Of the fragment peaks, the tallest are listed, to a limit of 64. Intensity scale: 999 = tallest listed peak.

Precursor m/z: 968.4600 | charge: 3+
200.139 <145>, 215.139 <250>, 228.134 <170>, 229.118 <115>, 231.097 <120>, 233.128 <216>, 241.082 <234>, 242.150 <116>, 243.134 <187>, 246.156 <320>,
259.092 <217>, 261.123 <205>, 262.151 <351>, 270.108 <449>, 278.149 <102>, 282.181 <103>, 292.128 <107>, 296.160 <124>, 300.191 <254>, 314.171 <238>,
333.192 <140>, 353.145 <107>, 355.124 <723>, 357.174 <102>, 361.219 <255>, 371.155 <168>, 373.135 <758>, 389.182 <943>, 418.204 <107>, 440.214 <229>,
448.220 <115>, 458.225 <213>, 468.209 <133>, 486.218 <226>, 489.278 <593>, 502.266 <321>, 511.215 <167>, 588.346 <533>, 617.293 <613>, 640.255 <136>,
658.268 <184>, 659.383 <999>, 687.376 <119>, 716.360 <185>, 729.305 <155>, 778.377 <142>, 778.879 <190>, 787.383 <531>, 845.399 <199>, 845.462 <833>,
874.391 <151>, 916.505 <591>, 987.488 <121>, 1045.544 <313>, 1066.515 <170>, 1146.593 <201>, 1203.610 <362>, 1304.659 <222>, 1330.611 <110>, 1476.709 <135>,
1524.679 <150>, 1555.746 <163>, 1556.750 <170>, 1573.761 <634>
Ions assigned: 659.383 -> y6, 389.182 -> int(PYQ), 845.462 -> y7, 373.135 -> b3, 355.124 -> b3-H2O, 1573.761 -> y15, 617.293 -> int(PYQID), 489.278 -> y4, 916.505 -> y8, 588.346 -> y5, 787.383 -> y15²⁺, 270.108 -> int(PGD), 1203.610 -> y11, 262.151 -> y2, 502.266 -> int(IPYQ), 1045.544 -> y9, 361.219 -> y3, 241.082 -> b2-H2O, 486.218 -> b4, 1304.659 -> y12, 259.092 -> b2, 233.128 -> int(PY-CO), 458.225 -> a4, 261.123 -> int(PY), 1146.593 -> y10, 778.879 -> y15-H2O²⁺+i, 716.360 -> int(PYQIDV), 1556.750 -> y15-H2O+i, 228.134 -> int(NI), 371.155 -> int(PGDT), 1555.746 -> y15-H2O, 729.305 -> b6-NH3, 874.391 -> b7, 200.139 -> int(NI-CO), 778.377 -> y15-H2O²⁺, 1476.709 -> y14, 468.209 -> b4-H2O, 231.097 -> a2, 242.150 -> int(QI), 229.118 -> int(ID), 1330.611 -> b11, 292.128 -> int(YQ), 357.174 -> int(ENI)
Sequences that fit:
1. EENIPYQIDVEPGDTGTEAWAVQVSR [0.99]
Mods: none
Chemical formula: C126H191N33O46
Calculated mass: 2902.3621 Da
Intensity explained: 80%
Cleavages seen: 17 of 25
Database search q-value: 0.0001
Organism: Acetivibrio thermocellus
Precursor neutral mass: 2902.358 Da

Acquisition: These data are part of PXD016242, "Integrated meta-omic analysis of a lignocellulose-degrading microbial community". Sample details: organism: SEM1b microbial consortium (Ruminiclostridium thermocellum, Coprothermobacter proteolyticus, Methanothermobacter thermautotrophicus and others); material: cells from culture; medium: spruce cellulose medium; time: 13 h. Digestion enzyme: trypsin. Fragmentation was carried out by HCD, with Q Exactive as the instrument.